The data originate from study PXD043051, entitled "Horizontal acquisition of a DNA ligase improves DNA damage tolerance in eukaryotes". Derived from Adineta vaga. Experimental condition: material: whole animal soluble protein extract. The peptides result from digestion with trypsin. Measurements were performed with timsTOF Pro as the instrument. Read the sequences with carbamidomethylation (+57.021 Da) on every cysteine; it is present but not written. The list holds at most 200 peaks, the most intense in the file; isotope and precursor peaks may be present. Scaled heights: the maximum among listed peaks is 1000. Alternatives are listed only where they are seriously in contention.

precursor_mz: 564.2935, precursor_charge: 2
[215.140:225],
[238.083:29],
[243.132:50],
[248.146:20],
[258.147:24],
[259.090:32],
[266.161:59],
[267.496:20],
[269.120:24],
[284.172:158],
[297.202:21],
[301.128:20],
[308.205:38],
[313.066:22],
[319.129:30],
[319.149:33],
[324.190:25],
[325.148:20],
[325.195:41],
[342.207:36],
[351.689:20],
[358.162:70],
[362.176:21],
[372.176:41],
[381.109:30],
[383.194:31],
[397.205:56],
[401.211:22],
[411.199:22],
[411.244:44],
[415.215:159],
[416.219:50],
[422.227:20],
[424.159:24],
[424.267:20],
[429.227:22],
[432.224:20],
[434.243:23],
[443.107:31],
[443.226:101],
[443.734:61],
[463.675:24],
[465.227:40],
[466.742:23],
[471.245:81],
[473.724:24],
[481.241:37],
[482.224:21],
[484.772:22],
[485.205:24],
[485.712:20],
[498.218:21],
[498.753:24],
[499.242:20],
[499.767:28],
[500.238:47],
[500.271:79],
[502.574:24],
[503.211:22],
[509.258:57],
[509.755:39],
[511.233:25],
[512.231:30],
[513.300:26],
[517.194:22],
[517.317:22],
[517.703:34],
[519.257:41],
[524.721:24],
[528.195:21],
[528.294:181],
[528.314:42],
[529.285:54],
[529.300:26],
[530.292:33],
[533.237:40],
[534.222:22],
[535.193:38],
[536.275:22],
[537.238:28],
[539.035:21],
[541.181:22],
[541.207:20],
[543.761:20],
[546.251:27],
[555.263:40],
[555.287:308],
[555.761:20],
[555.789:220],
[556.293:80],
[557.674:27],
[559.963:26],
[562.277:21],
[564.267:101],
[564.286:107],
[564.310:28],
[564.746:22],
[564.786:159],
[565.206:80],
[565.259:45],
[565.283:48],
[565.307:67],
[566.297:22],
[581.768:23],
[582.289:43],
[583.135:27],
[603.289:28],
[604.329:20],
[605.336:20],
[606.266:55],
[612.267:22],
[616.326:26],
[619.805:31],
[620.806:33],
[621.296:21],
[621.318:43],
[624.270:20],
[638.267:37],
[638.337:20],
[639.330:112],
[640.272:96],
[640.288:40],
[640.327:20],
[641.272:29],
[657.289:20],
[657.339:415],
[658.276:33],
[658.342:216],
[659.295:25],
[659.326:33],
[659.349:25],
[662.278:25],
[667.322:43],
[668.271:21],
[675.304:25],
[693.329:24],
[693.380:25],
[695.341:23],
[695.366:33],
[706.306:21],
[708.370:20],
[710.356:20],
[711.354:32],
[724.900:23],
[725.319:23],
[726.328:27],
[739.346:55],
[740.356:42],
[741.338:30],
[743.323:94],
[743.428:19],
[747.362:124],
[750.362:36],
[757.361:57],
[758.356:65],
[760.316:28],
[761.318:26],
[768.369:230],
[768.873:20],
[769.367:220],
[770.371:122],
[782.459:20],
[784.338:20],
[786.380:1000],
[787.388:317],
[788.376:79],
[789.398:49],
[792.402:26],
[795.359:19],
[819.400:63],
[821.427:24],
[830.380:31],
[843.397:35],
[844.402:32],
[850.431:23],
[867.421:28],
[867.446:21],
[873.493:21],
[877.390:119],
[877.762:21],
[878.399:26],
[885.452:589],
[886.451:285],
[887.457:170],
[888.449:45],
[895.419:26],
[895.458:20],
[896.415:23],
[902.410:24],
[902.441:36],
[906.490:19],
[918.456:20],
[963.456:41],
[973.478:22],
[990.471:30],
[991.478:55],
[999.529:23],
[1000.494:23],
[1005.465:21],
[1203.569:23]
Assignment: ELVEELMHK, firm
Theoretical neutral mass: 1126.5692 Da
Share of listed intensity explained: 52%
Bond coverage: 7 of 8
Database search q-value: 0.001
Residues the ladder does not order: H8-K9
Ions assigned: a2 at 215.140, b2 at 243.132, internal EE at 259.090, y2-H2O at 266.161, y2 at 284.172, b3-H2O at 324.190, b3 at 342.207, internal VEE at 358.162, internal EEL at 372.176, y3-H2O at 397.205, y3 at 415.215, y3 13C at 416.219, y7 2+ at 443.226, b4 at 471.245, b8-H2O 2+ at 482.224, y8 2+ at 499.767, internal ELMH at 511.233, y4 at 528.294, y4 13C at 529.300, p-H2O 2+ at 555.287, p-H2O 2+ 13C at 555.789, p-H2O 2+ 13C2 at 556.293, y5-H2O at 639.330, y5 at 657.339, y5 13C at 658.342, y5 13C2 at 659.349, b6-H2O at 695.366, y6-H2O at 768.369, y6-H2O 13C at 769.367, y6-H2O 13C2 at 770.371, y6 at 786.380, y6 13C at 787.388, y7-H2O at 867.446, y7 at 885.452, y7 13C at 886.451, y7 13C2 at 887.457, b8-H2O at 963.456